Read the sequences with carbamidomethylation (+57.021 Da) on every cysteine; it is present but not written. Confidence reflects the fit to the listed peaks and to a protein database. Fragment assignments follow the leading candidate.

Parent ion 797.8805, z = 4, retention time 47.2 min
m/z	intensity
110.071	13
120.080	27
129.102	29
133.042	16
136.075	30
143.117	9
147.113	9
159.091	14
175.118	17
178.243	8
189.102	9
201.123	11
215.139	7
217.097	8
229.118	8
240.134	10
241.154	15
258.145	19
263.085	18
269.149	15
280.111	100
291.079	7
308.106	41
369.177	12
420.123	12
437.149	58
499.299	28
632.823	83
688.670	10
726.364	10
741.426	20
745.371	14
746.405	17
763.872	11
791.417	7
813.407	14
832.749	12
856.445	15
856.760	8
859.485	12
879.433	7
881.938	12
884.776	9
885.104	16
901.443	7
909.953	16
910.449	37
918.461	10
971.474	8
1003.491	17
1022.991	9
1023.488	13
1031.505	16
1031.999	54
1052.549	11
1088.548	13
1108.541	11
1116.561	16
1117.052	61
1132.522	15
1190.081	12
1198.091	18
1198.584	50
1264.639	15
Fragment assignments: 280.111 -> a2, 632.823 -> y10(2+), 1117.052 -> y19(2+), 437.149 -> b3, 1031.999 -> y17(2+), 1198.584 -> y20(2+), 308.106 -> b2, 910.449 -> y15(2+), 136.075 -> imm. Y, 499.299 -> y4, 120.080 -> imm. F, 741.426 -> y6, 258.145 -> int. VSA, 175.118 -> y1, 1003.491 -> y16(2+), 133.042 -> a1, 885.104 -> y23(3+), 1264.639 -> y10, 856.445 -> y7, 813.407 -> y13(2+), 159.091 -> imm. W, 1023.488 -> y17-NH3(2+), 110.071 -> imm. H, 1088.548 -> y18(2+), 1190.081 -> y20-NH3(2+), 881.938 -> y14(2+), 763.872 -> y12(2+), 201.123 -> int. EV-CO, 1108.541 -> y19-NH3(2+), 240.134 -> int. VSA-H2O, 1022.991 -> y17-H2O(2+), 229.118 -> int. EV, 971.474 -> y8, 901.443 -> y15-H2O(2+)
Leading candidate: CFEVSAVYGLGWGHVFN(deam)HRDDLEPINR - 98%
Mods: deamidation on N17; Monoisotopic mass: 3187.4934 Da; Precursor error: -0.2 ppm; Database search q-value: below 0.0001; Observed mass: 3187.493 Da; Order not shown by the fragments: C1-F2, S5-V7, F16-N17, H18-R19, L22-E23, P24-N26

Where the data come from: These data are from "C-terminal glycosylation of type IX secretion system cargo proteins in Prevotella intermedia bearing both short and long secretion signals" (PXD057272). This sample is of Prevotella intermedia ATCC 25611 = DSM 20706 origin. Recorded for this sample: strain: ATCC 25611; medium: brain-heart infusion and tryptic soy broth with hemin, vitamin K and cysteine; time: 24 h growth. The proteins were cleaved with trypsin. The spectra were recorded on Orbitrap Fusion Lumos.